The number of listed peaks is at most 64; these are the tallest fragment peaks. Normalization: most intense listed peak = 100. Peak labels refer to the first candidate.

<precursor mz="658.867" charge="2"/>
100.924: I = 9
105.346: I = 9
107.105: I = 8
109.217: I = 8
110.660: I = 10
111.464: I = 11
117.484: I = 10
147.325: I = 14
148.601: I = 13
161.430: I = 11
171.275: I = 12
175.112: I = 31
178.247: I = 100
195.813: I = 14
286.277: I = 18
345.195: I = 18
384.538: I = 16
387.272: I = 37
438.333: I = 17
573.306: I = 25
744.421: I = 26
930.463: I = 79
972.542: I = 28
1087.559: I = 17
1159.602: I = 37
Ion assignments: 387.272 y3; 744.421 y6; 972.542 y8; 345.195 b1; 573.306 b3; 930.463 b6
Match: (tmt)-DLDLEDIVR (fairly high, 90%)
PTMs: a TMT 6/10/11-plex tag on the N-terminus
Theoretical neutral mass: 1315.7186 Da
Cleavages seen: 3 of 8
Protein's organism: Homo sapiens
Neutral mass: 1315.719 Da

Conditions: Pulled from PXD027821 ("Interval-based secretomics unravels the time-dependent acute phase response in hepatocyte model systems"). The sample derives from Homo sapiens. Experimental condition: material: secretome (cell culture supernatant). Proteolytic enzyme: trypsin. Recorded on Q Exactive.